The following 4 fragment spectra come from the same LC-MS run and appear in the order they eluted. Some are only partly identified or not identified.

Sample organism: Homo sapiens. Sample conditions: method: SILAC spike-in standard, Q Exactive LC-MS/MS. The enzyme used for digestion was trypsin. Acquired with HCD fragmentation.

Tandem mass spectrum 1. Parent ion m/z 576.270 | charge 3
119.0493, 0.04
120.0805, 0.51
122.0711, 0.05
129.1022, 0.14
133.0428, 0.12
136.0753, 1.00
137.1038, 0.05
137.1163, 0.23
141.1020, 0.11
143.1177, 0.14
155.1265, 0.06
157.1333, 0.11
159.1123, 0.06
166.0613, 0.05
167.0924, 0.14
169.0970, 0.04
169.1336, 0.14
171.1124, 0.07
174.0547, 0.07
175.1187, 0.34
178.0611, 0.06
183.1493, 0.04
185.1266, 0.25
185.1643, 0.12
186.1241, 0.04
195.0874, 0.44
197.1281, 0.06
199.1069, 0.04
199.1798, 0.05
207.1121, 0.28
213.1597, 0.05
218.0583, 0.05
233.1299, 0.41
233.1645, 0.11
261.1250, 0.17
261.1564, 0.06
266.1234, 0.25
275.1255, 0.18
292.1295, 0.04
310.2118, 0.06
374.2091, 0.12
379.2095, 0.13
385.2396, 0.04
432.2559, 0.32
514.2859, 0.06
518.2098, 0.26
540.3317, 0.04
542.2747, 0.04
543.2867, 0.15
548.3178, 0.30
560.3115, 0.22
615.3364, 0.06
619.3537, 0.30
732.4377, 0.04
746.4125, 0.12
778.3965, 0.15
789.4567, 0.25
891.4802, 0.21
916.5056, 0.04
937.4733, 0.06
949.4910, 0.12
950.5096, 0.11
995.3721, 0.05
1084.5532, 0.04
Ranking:
1) HHNQ(+0.98)PYC(+57.02)GIAPYIR (0.45)
2) HHN(+0.98)QPYC(+57.02)GIAPYIR (0.40)
These differ only in where the modification sits.
Assigned peaks, assuming the first: 136.08 is imm Y; 195.09 is b_3 2+; 175.12 is y_1; 619.35 is y_5; 548.32 is y_4; 518.21 is b_4; 789.46 is y_7; 275.13 is b_2; 133.04 is imm C(cam); 949.49 is y_8; 374.21 is internal PYI; 995.37 is b_8; 732.44 is y_6

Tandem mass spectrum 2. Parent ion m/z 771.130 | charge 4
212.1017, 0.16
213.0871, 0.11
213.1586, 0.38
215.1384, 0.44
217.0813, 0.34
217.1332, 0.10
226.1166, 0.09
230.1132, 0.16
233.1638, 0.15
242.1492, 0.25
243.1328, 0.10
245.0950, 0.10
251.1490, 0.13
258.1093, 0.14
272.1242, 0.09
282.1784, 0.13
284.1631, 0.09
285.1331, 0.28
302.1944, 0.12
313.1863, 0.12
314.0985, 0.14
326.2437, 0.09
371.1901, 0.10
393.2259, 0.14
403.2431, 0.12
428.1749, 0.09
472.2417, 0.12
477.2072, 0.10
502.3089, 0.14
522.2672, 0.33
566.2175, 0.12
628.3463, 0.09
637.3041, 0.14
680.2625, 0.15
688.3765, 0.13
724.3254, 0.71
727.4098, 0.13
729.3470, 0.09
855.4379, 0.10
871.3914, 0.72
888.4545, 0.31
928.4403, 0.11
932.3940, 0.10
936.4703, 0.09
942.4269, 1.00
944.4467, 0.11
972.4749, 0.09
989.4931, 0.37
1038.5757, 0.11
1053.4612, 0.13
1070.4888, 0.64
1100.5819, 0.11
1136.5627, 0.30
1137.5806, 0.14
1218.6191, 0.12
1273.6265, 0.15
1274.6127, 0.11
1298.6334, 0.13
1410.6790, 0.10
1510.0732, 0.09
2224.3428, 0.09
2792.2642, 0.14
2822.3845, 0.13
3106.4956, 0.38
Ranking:
1) TLQEVHFLLHPSDHENIQAFSDEFAR with an M+1 precursor (0.85)
2) other (0.15)
Modified residues: none
Elemental formula: C138H202N38O43
Assigned peaks: 942.43 is y_8; 871.39 is y_7; 724.33 is y_6; 1070.49 is y_9; 215.14 is b_2; 522.27 is y_4; 680.26 is internal PSDHEN; 393.23 is y_3; 637.30 is y_5; 1053.46 is y_9-NH3; 566.22 is internal PSDHE; 472.24 is b_4; 313.19 is internal IQA; 371.19 is internal LQE; 855.44 is b_7

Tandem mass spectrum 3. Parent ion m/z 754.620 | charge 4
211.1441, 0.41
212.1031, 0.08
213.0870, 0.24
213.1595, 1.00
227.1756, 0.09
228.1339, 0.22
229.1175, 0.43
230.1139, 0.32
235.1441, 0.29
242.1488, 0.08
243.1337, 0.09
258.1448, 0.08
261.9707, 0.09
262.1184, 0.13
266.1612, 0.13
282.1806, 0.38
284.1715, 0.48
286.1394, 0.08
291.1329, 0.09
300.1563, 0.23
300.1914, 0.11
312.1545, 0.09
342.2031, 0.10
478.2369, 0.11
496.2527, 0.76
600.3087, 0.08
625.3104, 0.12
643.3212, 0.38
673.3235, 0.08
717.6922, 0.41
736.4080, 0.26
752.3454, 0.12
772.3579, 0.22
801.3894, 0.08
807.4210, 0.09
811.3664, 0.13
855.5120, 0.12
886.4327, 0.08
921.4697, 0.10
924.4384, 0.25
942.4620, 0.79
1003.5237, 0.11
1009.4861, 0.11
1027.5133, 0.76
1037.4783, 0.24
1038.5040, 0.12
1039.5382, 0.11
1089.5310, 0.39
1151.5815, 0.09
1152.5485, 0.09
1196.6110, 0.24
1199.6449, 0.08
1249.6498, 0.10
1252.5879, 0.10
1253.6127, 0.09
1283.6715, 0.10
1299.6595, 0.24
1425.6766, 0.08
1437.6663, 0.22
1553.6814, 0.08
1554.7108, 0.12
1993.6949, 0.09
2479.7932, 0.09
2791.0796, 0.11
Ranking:
1) VLLDAVC(+57.02)N(+0.98)HLNLVEGDYFGLEFPDHK (0.65)
2) VLLDAVC(+57.02)NHLN(+0.98)LVEGDYFGLEFPDHK (0.15)
3) VLLDAVC(+57.02)NHLNLVEGDYFGLEFPDHK with an M+1 precursor (0.05)
Assigned peaks, assuming the first: 213.16 is b_2; 942.46 is y_8; 496.25 is y_4; 284.17 is y_2; 1089.53 is y_9; 643.32 is y_5; 300.16 is internal LDA; 772.36 is y_6; 266.16 is y_2-H2O; 625.31 is y_5-H2O; 478.24 is y_4-H2O; 1252.59 is y_10; 342.20 is internal LLD; 1553.68 is y_13; 286.14 is internal DAV; 886.43 is b_8

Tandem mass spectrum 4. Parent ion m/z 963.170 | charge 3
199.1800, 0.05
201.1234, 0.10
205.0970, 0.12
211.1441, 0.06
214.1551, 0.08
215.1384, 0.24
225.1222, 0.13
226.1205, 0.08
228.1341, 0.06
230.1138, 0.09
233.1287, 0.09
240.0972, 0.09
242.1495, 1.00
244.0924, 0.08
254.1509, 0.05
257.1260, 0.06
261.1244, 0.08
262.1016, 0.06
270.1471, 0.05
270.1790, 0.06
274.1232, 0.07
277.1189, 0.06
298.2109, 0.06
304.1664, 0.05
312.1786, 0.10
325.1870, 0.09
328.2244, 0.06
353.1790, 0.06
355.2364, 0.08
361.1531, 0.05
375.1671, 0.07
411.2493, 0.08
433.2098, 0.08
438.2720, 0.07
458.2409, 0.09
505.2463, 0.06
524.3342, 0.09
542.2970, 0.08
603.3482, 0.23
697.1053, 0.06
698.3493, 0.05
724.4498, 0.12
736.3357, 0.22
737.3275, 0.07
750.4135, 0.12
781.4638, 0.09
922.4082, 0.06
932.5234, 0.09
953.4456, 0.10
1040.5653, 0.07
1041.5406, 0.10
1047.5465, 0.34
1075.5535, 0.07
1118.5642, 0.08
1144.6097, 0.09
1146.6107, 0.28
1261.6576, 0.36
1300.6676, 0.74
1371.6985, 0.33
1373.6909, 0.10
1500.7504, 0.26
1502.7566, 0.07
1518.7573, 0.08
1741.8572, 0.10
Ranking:
1) IQLTFEATLQQLEAPYNSDTVLVHR with an M+1 precursor (0.70)
2) IQLTFEATLQ(+0.98)QLEAPYNSDTVLVHR (0.15)
3) other (0.15)
The 1 Da shift has two readings: isotope or deamidation.
Assigned peaks, assuming the first: 242.15 is b_2; 1300.67 is y_11; 1371.70 is y_12; 1500.75 is y_13; 215.14 is internal LT; 603.35 is b_5; 225.12 is b_2-NH3; 724.45 is y_6; 1741.86 is y_15; 312.18 is y_2; 201.12 is internal TV; 524.33 is y_4; 233.13 is internal PY-CO; 411.25 is y_3; 214.16 is a_2; 261.12 is internal PY; 355.24 is b_3; 375.17 is internal PYN; 1040.57 is y_9; 438.27 is b_4-H2O; 257.13 is internal QQ; 277.12 is internal FE; 254.15 is y_4-NH3 2+